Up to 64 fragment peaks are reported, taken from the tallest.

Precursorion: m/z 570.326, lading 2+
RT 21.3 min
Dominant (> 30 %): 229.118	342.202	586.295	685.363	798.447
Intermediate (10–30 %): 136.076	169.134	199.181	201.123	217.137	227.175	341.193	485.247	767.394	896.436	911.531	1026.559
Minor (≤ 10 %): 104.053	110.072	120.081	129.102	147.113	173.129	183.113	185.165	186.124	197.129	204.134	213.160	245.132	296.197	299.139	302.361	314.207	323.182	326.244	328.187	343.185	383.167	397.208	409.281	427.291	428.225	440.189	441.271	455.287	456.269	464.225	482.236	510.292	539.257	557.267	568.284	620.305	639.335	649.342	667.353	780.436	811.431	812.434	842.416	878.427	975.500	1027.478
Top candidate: IDLIVTGSHGK, 0.99
Mods: none; Molecular formula: C50H86N14O16; Calculated monoisotopic mass: 1138.6346 Da; Explained intensity: 71%; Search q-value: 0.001; Precursor neutral mass: 1138.637 Da; Residues whose order the peaks leave open: none
Annotated peaks: 110.072 = immonium H, 129.102 = y1-H2O, 147.113 = y1, 185.165 = internal IV-CO, 186.124 = y2-H2O, 199.181 = internal LI-CO, 201.123 = a2, 204.134 = y2, 213.160 = internal IV, 227.175 = internal LI, 229.118 = b2, 314.207 = a3, 323.182 = y3-H2O, 326.244 = internal LIV, 341.193 = y3, 342.202 = b3, 343.185 = y7++, 383.167 = internal TGSH, 427.291 = a4, 428.225 = y4, 441.271 = internal DLIV, 455.287 = b4, 456.269 = y9++, 485.247 = y5, 568.284 = y6-H2O, 586.295 = y6, 667.353 = y7-H2O, 685.363 = y7, 780.436 = y8-H2O, 798.447 = y8, 911.531 = y9, 1026.559 = y10

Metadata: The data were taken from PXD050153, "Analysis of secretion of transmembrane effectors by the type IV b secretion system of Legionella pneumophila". This one is from Legionella pneumophila. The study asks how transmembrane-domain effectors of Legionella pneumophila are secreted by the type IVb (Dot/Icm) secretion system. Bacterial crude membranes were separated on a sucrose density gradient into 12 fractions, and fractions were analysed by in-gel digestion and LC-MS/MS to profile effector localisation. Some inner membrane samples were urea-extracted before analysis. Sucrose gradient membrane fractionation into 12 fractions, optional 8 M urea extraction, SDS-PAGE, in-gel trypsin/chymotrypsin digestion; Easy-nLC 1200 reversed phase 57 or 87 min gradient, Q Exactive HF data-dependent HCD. Digestion: trypsin. MS/MS fragmentation: HCD.